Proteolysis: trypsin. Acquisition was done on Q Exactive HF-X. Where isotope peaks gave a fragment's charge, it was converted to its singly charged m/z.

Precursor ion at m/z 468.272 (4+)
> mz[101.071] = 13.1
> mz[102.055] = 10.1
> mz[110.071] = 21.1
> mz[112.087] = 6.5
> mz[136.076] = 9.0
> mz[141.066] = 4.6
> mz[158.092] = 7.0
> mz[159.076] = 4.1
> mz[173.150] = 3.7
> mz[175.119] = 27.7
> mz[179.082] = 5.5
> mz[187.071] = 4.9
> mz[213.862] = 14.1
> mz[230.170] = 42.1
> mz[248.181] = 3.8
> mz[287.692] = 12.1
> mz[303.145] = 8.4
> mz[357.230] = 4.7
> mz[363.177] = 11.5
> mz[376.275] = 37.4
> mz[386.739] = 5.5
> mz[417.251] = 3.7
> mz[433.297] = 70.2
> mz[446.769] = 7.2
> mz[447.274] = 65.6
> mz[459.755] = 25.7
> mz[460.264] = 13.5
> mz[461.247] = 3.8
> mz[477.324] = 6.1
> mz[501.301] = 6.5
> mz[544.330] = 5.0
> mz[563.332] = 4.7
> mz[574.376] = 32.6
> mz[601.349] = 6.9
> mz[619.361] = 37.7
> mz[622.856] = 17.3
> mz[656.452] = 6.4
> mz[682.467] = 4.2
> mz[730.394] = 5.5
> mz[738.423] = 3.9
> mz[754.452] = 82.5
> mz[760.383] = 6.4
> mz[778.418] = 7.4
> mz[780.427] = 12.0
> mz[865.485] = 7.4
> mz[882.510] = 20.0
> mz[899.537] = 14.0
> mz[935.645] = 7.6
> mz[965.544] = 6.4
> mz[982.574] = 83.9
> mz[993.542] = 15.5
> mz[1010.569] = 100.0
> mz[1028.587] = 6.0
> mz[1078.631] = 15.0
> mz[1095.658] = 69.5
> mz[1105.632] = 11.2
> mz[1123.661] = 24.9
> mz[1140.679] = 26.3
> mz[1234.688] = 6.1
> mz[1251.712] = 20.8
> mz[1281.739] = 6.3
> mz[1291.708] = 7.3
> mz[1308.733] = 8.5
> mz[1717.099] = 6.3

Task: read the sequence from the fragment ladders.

For the precursor at m/z 468.272 in charge state 4+, the neutral mass is 1869.059 Da.

Here is the y series, read from the C-terminus and starting from water plus a proton (19.018):
y1 376.275: +357.257 = K(+229.16)
y2 433.297: +57.022 = G
y? 619.361: +186.064 = maybe W, or A + D, or E + G; order not shown
MH+ minus the last y ion: 1250.71 = a gap of unknown composition

The b series goes from the N-terminus, and its starting value is a proton (1.007):
b? 754.452: +753.445 = a gap of unknown composition
b? 882.510: +128.058 = Q
b? 1010.569: +128.059 = Q
b? 1123.661: +113.092 = L/I
b? 1251.712: +128.051 = Q
b? 1308.733: +57.021 = G
Taking water and the last b ion from MH+ leaves 543.32 = maybe K(+229.16) + W; order not shown

From b 1308.733, y 433.297 and the neutral mass: 129.04 = E

From these steps alone: {753.445}QQLQGEGK[+229.1629]. Read L as L or I.

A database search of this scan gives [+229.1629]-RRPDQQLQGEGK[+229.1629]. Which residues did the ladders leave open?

[+229.1629]-RRPD accounts for the 753.445 gap (calc. 753.445).
Whole peptide: calculated 1869.059 Da, measured 1869.059.

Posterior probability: 99%
Interpreted peaks:
y1	376.275
y2	433.297
y4	619.361
b4	754.452
b5	882.510
b6	1010.569
b7	1123.661
b8	1251.712
b9	1308.733
y3-H2O	544.330
y4-H2O	601.349
y5-NH3	730.394
b5-NH3	865.485
b6-NH3	993.542
b8-NH3	1234.688
b9-NH3	1291.708
a6	982.574
a7	1095.658
int. GE-CO	159.076
int. GE	187.071
imm Q	101.071
imm E	102.055
imm R-NH3	112.087
whole tag	230.170